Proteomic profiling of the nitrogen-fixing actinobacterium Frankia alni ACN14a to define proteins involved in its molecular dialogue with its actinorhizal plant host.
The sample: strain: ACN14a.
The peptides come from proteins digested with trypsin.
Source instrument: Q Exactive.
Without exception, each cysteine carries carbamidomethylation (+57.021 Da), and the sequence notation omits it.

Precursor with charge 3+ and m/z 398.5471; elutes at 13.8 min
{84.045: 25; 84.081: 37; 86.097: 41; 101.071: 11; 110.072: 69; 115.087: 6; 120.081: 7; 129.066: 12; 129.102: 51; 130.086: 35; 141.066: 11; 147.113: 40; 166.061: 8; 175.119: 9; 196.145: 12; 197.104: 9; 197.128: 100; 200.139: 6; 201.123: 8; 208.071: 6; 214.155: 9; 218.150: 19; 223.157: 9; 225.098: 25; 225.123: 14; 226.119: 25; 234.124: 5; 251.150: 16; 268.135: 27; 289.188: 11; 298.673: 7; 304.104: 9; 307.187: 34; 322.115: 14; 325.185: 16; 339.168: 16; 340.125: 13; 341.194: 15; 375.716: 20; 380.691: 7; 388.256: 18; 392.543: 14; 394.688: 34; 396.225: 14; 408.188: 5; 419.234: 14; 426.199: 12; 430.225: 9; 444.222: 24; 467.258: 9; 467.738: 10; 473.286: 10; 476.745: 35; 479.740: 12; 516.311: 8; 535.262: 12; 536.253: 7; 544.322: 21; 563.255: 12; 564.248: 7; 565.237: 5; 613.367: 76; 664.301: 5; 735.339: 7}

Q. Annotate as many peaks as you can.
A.
Q-NH3 immonium: 84.045
K-NH3 immonium: 84.081
L/I immonium: 86.097
a1: 101.071
H immonium: 110.072
y1-H2O: 129.102
y1-NH3: 130.086
y1: 147.113
internal-SH-CO: 197.104
y2-H2O: 200.139
y2-NH3: 201.123
a2: 214.155
y2: 218.150
internal-SH: 225.098
b2-NH3: 225.123
internal-PQ: 226.119
y3: 289.188
y6-NH3^2+: 298.673
y6^2+: 307.187
internal-DSH-H2O: 322.115
internal-PQV: 325.185
b3-H2O: 339.168
internal-DSH: 340.125
y7^2+: 375.716
y4: 388.256
p-H2O^3+: 392.543
b7-H2O^2+: 394.688
internal-PQVA: 396.225
y8^2+: 419.234
b4-H2O: 426.199
b8-H2O^2+: 444.222
internal-PQVAA: 467.258
y9-H2O^2+: 467.738
y9^2+: 476.745
b9-H2O^2+: 479.740
y5: 516.311
b5-H2O: 563.255
y6: 613.367

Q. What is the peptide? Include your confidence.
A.
- QLDSHPQVAAK (confidence 99%)